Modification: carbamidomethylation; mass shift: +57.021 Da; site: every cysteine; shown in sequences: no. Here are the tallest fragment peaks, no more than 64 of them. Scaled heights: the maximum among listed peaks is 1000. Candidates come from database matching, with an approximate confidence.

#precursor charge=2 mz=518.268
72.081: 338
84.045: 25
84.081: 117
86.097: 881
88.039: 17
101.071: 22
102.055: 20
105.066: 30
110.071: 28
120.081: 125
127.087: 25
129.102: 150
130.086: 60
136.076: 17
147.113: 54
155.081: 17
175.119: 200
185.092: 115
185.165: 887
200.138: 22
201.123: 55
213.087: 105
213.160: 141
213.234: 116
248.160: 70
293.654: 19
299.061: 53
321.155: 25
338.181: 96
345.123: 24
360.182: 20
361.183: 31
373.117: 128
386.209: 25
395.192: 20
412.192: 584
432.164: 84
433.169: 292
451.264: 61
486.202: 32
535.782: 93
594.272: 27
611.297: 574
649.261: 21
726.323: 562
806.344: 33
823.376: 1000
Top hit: VIPDCLYR, 99%
Modifications: only the fixed ones | Formula: C46H74N12O13S | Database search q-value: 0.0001 | Measured neutral mass: 1034.521 Da | Order not fixed by the main ion series: V1-I2
Peak assignments:
mz,ion
175.12,y1
338.18,y2
451.26,y3
611.30,y4
726.32,y5
823.38,y6
412.19,y6++
213.16,b2
321.16,y2-NH3
594.27,y4-NH3
806.34,y6-NH3
185.17,a2
185.09,PD-CO internal
213.09,PD internal
373.12,PDC internal
486.20,IPDC internal
649.26,PDCLY internal
72.08,imm(V)
86.10,imm(L/I)
88.04,imm(D)
136.08,imm(Y)

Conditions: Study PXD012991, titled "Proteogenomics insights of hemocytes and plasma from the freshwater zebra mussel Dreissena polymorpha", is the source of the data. Organism: Dreissena polymorpha. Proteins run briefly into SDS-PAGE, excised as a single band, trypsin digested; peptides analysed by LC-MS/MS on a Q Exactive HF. Proteolysis: trypsin.